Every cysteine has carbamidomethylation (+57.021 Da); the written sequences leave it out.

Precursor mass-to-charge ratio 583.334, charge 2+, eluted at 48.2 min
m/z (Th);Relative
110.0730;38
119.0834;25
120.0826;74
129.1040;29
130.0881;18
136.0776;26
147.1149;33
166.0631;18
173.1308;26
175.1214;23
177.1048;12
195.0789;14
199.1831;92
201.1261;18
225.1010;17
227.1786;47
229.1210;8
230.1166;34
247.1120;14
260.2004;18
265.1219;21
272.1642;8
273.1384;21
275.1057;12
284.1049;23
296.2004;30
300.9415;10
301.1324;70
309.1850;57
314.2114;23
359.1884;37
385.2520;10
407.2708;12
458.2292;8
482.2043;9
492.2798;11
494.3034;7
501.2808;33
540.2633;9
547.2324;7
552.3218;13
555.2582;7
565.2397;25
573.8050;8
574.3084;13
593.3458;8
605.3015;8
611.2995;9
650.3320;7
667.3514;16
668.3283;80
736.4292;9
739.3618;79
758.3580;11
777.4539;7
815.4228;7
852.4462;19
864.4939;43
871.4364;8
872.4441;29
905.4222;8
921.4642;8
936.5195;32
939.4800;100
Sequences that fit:
- LLSLAGAYW[+15.9949]R	75%
- other	25%
Matched peaks: 136.0776 (imm Y), 175.1214 (y(1)), 199.1831 (a(2)), 227.1786 (b(2)), 272.1642 (int. SLA), 296.2004 (b(3)-H2O), 314.2114 (b(3)), 359.1884 (y(2)-H2O), 385.2520 (int. LSLA), 540.2633 (y(3)), 611.2995 (y(4)), 668.3283 (y(5)), 739.3618 (y(6)), 852.4462 (y(7)), 921.4642 (y(8)-H2O), 939.4800 (y(8))

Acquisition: Sample conditions: material: bacterial cells; medium: meat simulation medium; time: exponential growth phase. Proteolysis was carried out with trypsin. Spectra from Q Exactive HF-X, fragmentation method HCD.